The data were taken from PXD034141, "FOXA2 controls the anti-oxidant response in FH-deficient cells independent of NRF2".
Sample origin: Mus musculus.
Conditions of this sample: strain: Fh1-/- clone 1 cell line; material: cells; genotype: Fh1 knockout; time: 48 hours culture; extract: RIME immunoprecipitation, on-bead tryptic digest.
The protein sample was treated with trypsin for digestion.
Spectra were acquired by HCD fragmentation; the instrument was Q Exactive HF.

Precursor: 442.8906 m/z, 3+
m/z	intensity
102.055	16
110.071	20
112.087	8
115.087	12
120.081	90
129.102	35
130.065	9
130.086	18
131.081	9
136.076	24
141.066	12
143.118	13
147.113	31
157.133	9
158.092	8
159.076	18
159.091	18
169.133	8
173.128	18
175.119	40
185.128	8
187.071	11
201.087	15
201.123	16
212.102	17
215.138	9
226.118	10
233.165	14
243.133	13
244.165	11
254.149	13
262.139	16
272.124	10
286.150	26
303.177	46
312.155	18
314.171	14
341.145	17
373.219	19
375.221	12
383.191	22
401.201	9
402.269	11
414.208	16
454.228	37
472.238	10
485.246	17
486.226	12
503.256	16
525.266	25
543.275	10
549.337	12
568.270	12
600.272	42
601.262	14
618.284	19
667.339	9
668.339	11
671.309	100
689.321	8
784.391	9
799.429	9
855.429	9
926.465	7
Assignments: y1 +R = 175.119, y7^2+ = 401.201, y1-NH3 = 158.092, y7-NH3 = 784.391, immonium E = 102.055, immonium R-NH3 = 112.087
Sequences that fit:
  TPTPEPAEVETR [60%]
Precursor neutral mass: 1325.650 Da